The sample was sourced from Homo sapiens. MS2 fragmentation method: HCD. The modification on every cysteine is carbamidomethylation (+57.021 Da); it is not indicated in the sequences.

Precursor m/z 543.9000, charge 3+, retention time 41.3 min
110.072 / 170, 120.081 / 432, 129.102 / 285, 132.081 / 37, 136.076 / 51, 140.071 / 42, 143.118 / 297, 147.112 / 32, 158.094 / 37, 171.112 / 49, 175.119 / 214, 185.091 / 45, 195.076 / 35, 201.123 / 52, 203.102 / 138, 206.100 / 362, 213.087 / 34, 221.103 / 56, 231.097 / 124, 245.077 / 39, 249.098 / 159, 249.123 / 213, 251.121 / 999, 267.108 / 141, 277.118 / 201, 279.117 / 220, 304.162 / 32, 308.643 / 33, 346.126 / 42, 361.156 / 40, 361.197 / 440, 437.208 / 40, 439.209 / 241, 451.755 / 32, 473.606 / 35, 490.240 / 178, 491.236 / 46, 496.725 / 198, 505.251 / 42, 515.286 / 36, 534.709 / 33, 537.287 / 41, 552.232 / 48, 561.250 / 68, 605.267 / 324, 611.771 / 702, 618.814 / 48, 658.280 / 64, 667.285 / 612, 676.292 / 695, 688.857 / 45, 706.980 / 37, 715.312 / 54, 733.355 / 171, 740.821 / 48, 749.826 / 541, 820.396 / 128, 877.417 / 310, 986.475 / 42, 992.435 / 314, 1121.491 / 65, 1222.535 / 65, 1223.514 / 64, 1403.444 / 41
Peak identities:
- F immonium, 120.081
- y1-NH3, 158.094
- y1, 175.119
- internal-ET-CO, 203.102
- internal-ET-H2O, 213.087
- internal-ET, 231.097
- internal-ED, 245.077
- internal-FE-CO, 249.123
- a2, 251.121
- internal-FE, 277.118
- b2, 279.117
- internal-TED, 346.126
- y2, 361.197
- y7++, 439.209
- y3, 490.240
- y8++, 496.725
- y9++, 561.250
- y4, 605.267
- y10++, 611.771
- y11-H2O++, 667.285
- y11++, 676.292
- y5, 733.355
- y12-H2O++, 740.821
- y12++, 749.826
- y6, 820.396
- y7, 877.417
- y8, 992.435
- y9, 1121.491
- y10, 1222.535
Ranked matches:
#1 MFETEDGSKDEWR: 99%
PTMs: none | Error: +0.3 ppm | Intensity explained: 75% | Bond coverage: 12 of 12 | Residues the ladder does not order: none